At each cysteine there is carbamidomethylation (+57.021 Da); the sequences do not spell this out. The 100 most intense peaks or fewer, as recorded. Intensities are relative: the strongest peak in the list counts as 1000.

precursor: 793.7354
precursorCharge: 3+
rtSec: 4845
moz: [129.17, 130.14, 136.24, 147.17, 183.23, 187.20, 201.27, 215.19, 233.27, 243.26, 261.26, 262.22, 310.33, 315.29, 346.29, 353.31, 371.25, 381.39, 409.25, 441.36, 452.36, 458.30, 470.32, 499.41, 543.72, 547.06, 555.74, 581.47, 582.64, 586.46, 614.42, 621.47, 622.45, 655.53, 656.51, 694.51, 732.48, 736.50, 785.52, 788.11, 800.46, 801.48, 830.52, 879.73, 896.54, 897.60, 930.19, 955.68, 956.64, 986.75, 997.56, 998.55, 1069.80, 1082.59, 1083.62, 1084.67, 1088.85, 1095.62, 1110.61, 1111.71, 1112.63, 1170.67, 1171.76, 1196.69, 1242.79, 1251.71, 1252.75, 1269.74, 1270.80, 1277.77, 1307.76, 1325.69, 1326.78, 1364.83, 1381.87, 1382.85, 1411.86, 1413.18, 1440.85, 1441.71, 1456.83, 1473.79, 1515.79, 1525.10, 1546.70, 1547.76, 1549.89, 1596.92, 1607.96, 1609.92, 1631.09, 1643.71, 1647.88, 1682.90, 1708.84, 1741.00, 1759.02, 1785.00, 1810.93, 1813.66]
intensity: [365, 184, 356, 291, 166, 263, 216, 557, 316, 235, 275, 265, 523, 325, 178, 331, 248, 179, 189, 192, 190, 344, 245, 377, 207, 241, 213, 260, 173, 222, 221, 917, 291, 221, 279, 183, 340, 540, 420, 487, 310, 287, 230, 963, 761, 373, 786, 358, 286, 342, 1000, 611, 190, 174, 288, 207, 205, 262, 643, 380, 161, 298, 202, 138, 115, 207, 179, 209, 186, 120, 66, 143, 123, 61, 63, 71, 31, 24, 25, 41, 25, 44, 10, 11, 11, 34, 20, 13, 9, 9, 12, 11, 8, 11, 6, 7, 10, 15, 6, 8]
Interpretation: EIQVWKDVDGVLTCDPTIYK [secure]
Modified residues: only the fixed ones | Matched intensity: 53% | Backbone bonds with an ion: 13 of 19 | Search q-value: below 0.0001 | Protein's organism: Arabidopsis thaliana | Observed mass: 2378.184 Da | Residues whose order the peaks leave open: E1-I2, K6-V8, D9-G10, P16-I18
Fragment matches:
  147.17 y1
  310.33 y2
  621.47 y5
  736.50 y6
  896.54 y7
  997.56 y8
  499.41 y8(2+)
  1110.61 y9
  1381.87 y12
  955.68 y16(2+)
  243.26 b2
  371.25 b3
  470.32 b4
  656.51 b5
  1170.67 b10
  1269.74 b11
  1382.85 b12
  1759.02 b15
  879.73 b15(2+)
  129.17 y1-H2O
  353.31 b3-H2O
  452.36 b4-H2O
  1095.62 b9-H2O
  1251.71 b11-H2O
  215.19 a2
  788.11 p-H2O(3+)
  136.24 immonium Y
  622.45 y5 13C
  897.60 y7 13C
  1111.71 y9 13C
  1171.76 b10 13C
  1252.75 b11-H2O 13C
  1270.80 b11 13C

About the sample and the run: Source species: Arabidopsis thaliana. The sample: material: seedlings; time: 10 days old. Digestion enzyme: trypsin. What were the spectra measured on? Orbitrap Fusion. Expect fragment mass errors of up to 0.5 m/z.